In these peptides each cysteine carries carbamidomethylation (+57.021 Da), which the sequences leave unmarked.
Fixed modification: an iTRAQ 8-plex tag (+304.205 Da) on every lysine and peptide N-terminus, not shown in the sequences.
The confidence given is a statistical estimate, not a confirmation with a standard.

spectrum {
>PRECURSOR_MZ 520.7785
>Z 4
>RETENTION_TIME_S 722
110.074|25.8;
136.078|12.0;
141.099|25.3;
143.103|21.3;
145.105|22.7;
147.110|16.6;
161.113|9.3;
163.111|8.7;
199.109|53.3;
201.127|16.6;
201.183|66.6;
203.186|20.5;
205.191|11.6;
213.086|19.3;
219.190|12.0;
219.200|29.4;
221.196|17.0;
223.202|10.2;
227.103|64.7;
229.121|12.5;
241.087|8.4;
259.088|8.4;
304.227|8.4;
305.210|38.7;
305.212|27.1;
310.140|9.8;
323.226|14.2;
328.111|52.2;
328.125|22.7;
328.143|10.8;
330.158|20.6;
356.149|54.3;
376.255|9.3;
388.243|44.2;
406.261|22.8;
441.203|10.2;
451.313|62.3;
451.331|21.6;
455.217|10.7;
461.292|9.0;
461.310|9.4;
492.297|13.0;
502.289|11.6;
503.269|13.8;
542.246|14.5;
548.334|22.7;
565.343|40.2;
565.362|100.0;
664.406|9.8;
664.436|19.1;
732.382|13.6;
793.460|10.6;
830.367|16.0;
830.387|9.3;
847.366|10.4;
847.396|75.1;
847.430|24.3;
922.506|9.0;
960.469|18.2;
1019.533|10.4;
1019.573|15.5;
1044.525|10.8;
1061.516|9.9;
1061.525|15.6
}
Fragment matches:
y2+	565.362
b5+	847.396
y1+	451.313
internal PDD	328.111
tag ion	305.210
b1+	406.261
y2-NH3+	548.334
y3+	664.436
b7+	1061.525
y6+	1019.573
internal PDDLT	542.246
b2-NH3+	503.269
b4+	732.382
a2+	492.297
b2-H2O+	502.289
b7-NH3+	1044.525
y4+	793.460
b5-NH3+	830.387
y5+	922.506
Peptide: TNPDDLTPEEVNK
Confidence: firm
Not ruled out: none found
Chemical formula: C75[13C]14H146N22[15N]2O32; Monoisotopic mass: 2079.0945 Da; Matched intensity: 37%; Bond coverage: 9 of 12; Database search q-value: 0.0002; Precursor neutral mass: 2079.085 Da

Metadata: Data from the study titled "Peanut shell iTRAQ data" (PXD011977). The sample is from Arachis hypogaea. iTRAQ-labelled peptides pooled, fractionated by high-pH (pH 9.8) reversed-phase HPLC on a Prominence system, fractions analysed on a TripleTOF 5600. Sample conditions: run type: fraction series; material: shell; extract: high-pH reversed-phase peptide fraction; itraq channels: mixed treatment conditions. Proteolysis was carried out with trypsin. The instrument was TripleTOF 5600.